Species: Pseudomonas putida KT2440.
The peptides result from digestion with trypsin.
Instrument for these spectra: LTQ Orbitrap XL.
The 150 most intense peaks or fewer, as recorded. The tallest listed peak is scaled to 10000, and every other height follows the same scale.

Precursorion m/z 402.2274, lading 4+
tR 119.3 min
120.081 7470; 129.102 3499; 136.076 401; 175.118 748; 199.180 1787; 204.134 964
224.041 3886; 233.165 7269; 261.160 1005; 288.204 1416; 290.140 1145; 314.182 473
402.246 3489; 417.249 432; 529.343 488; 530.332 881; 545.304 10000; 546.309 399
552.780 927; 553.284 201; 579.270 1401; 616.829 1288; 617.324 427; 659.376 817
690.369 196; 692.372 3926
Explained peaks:
imm. F 120.081
y1 175.118
a2 199.180
y2 288.204
y3 417.249
y4 530.332
y9^2 552.780
y9^2+i 553.284
y10^2 616.829
y5 659.376
y11^2 690.369
Ranked matches:
  LLFKDSDKEIELR	99%
Calculated mass: 1604.8774 Da
Error: +1.9 ppm
Share of listed intensity explained: 29%
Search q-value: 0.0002
Protein's organism: Pseudomonas putida
Residues the ladder does not order: D5-K8